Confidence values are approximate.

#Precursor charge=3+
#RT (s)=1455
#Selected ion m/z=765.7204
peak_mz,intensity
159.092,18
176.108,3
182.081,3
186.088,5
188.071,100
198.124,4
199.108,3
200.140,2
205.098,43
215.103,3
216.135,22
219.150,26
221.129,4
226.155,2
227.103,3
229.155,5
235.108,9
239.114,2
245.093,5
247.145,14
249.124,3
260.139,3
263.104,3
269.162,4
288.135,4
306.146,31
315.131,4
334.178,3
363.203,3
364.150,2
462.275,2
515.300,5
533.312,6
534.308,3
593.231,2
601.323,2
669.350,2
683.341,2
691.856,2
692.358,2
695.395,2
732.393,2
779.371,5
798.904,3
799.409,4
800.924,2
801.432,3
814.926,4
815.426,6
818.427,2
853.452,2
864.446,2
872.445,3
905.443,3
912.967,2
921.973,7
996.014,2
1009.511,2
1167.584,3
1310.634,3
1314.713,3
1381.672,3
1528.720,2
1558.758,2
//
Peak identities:
- imm(W), 159.092
- y1, 205.098
- a2, 219.150
- b2, 247.145
- y2-18, 288.135
- y2, 306.146
- int. GQE, 315.131
- b3, 334.178
- int. FSK, 363.203
- int. DFT, 364.150
- b4, 462.275
- b5-18, 515.300
- b5, 533.312
- b11^2, 601.323
- b15^2, 814.926
- b15^2 13C, 815.426
- b17-18^2, 912.967
- b17^2, 921.973
- b12, 1314.713
Likeliest peptide: VFSKASNTKTHIGQEVDFTW
P(correct): 0.99
Alternatives: n/a
Modifications: none
Error: +2.7 ppm
Matched intensity: 42%
Bonds covered: 10 of 19
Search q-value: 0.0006
Residues whose order the peaks leave open: V1-F2, S6-H11, G13-E15, V16-D17

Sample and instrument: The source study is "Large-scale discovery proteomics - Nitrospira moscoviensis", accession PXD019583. The sample material stems from Nitrospira moscoviensis. Sample details: strain: M-1; genome: NZ_CP011801.1; material: cells; medium: NOB mineral salts medium with nitrite; setting: membrane bioreactor, steady state; extract: membrane protein fraction (DDM solubilised). The proteins had been digested by chymotrypsin. The experiment used Q Exactive as its mass spectrometer.